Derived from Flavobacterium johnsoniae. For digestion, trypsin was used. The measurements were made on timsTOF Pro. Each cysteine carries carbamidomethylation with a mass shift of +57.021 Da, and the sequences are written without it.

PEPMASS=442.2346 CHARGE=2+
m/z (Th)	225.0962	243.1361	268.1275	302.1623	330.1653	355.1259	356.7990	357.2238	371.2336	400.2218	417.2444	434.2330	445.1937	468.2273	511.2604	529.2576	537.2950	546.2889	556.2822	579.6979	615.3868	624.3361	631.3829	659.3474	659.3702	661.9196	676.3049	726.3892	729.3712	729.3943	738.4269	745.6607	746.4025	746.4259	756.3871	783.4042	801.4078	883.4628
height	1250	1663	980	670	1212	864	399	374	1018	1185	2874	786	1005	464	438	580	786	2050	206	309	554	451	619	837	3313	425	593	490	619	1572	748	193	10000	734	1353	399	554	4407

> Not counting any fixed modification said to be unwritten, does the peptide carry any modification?
No, nothing to report.

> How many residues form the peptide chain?
Residue count: 7.

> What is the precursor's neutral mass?
Mass (neutral) 882.455 Da, computed as (m/z − 1.00728) × 2.

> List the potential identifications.
HSLELER (0.99)

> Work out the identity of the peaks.
417.24 is y3+; 546.29 is y4+; 659.37 is y5+; 746.40 is y6+; 225.10 is b2+; 400.22 is y3-NH3+; 529.26 is y4-NH3+; 729.37 is y6-NH3+; 883.46 is p+; 330.17 is SLE internal

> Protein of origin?
Outer membrane receptor proteins, mostly Fe transport (SAMN05444388_102258, A0A1M5IUG1), residues 355 to 361 (not unique: other genes encoding it, 1).